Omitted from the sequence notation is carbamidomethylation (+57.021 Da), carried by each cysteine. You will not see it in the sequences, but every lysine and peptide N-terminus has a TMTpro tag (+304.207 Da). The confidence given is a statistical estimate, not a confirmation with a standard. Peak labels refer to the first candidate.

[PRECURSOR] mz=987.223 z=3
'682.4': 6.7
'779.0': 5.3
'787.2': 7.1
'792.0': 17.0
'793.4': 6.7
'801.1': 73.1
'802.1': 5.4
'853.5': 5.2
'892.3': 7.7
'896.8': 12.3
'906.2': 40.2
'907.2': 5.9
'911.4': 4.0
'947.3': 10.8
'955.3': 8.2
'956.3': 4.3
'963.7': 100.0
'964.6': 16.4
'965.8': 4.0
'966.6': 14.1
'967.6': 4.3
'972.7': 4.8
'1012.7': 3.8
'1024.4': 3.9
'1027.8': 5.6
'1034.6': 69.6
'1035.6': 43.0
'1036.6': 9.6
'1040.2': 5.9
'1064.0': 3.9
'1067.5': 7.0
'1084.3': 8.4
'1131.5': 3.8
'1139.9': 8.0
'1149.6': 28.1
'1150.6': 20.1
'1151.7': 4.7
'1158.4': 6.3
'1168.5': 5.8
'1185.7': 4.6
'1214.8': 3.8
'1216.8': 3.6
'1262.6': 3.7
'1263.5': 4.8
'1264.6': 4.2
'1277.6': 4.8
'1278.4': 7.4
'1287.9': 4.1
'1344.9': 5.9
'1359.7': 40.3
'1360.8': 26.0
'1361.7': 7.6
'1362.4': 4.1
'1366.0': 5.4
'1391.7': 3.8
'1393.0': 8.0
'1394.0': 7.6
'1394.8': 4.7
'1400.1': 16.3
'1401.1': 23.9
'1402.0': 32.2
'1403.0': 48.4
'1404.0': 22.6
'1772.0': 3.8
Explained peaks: 793.4 y6, 1034.6 y9 +GAI, 1149.6 y10 +N[+0.9840], 1262.6 y11 +I, 1359.7 y12 +P, 947.3 y14²⁺ +TK, 1139.9 y18²⁺, 682.4 b3 +TFE, 853.5 b5 +GN, 966.6 b6 +L, 1067.5 b7 +T, 1168.5 b8 +T, 801.1 b9²⁺ +K, 906.2 b11²⁺ +PI, 963.7 b12²⁺ +N[+0.9840], 1027.8 b14²⁺ +GA, 1084.3 b15²⁺ +I, 1287.9 b18²⁺ +FIF, 1344.9 b19²⁺ +N, 1393.0 b20²⁺ +P, 792.0 b9-H2O²⁺, 967.6 b6 isotope, 1035.6 y9 isotope, 1360.8 y12 isotope
Candidate sequences:
- TFEGNLTTKPIN[+0.9840]GAIFIFNPR (0.99)
Modifications: deamidation on N12 | Formula: C125[13C]14H217N29[15N]4O37 | Calculated monoisotopic mass: 2958.6464 Da | Explained intensity: 60%

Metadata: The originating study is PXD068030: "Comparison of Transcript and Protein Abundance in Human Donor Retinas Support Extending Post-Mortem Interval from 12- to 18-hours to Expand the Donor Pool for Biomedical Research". The biological source of the sample is Homo sapiens. Conditions of this sample: material: retina (macular punch inferior to fovea); mixed in multiplex: post-mortem interval 12 h and 18 h, 7 donors; fraction: high pH fraction 33% acetonitrile. Proteolytic enzyme: trypsin. These are CID spectra acquired on Orbitrap Eclipse. Fragment masses are of low resolution, good to about 0.5 m/z.